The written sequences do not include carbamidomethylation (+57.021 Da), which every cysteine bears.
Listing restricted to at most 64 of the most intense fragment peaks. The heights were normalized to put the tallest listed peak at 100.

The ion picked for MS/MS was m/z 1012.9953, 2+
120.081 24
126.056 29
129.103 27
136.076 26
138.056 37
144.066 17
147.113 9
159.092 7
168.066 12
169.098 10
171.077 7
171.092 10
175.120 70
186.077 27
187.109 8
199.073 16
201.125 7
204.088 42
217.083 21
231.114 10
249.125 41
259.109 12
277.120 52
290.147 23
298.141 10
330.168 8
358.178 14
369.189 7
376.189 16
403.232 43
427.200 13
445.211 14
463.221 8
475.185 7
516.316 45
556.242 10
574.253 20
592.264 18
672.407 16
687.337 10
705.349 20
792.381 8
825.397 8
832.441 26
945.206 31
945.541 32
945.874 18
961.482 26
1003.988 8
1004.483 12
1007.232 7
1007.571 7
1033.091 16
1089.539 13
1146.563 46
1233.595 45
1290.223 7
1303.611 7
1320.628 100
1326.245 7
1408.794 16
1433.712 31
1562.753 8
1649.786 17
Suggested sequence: EFVSEISSGQECGVILDR, probability 99%
Calculated mass: 2023.9521 Da
Mass error: +11.8 ppm
Share of listed intensity explained: 66%
Backbone bonds with an ion: 15 of 17
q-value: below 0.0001
From protein: Alanine--tRNA ligase, cytoplasmic (P21894)
Residues: 517-534
Taxon: Bombyx mori
Observed mass: 2023.976 Da
Order not shown by the fragments: E1-F2, G13-V14
Peak labels:
120.081 24 imm F
126.056 29 unknown
129.103 27 unknown
136.076 26 unknown
138.056 37 unknown
144.066 17 unknown
147.113 9 unknown
159.092 7 unknown
168.066 12 unknown
169.098 10 internal-VS-H2O
171.077 7 unknown
171.092 10 unknown
175.120 70 y1
186.077 27 unknown
187.109 8 internal-VS
199.073 16 internal-SE-H2O
201.125 7 internal-IS
204.088 42 unknown
217.083 21 internal-SE
231.114 10 unknown
249.125 41 a2
259.109 12 b2-H2O
277.120 52 b2
290.147 23 y2
298.141 10 unknown
330.168 8 internal-SEI
358.178 14 b3-H2O
369.189 7 unknown
376.189 16 b3
403.232 43 y3
427.200 13 unknown
445.211 14 b4-H2O
463.221 8 b4
475.185 7 unknown
516.316 45 y4
556.242 10 unknown
574.253 20 b5-H2O
592.264 18 b5
672.407 16 y6
687.337 10 b6-H2O
705.349 20 b6
792.381 8 b7
825.397 8 y15++
832.441 26 y7
945.206 31 unknown
945.541 32 unknown
945.874 18 unknown
961.482 26 y8
1003.988 8 prec-H2O++
1004.483 12 prec-NH3++
1007.232 7 unknown
1007.571 7 unknown
1033.091 16 unknown
1089.539 13 y9
1146.563 46 y10
1233.595 45 y11
1290.223 7 unknown
1303.611 7 y12-NH3
1320.628 100 y12
1326.245 7 unknown
1408.794 16 unknown
1433.712 31 y13
1562.753 8 y14
1649.786 17 y15

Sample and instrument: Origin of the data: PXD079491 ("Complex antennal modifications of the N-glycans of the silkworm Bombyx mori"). The sample is from Bombyx mori. Silkworm proteins, HILIC-enriched and trypsin-digested in solution (or gel bands in-gel digested), run on an Ultimate 3000 nano-HPLC with PepMap precolumn and a Q Exactive HF by LC-MS/MS. Recorded for this sample: extract: HILIC glycopeptide enrichment, trypsin in-solution digest. Protease for the digest: trypsin. Measured on Q Exactive HF (HCD).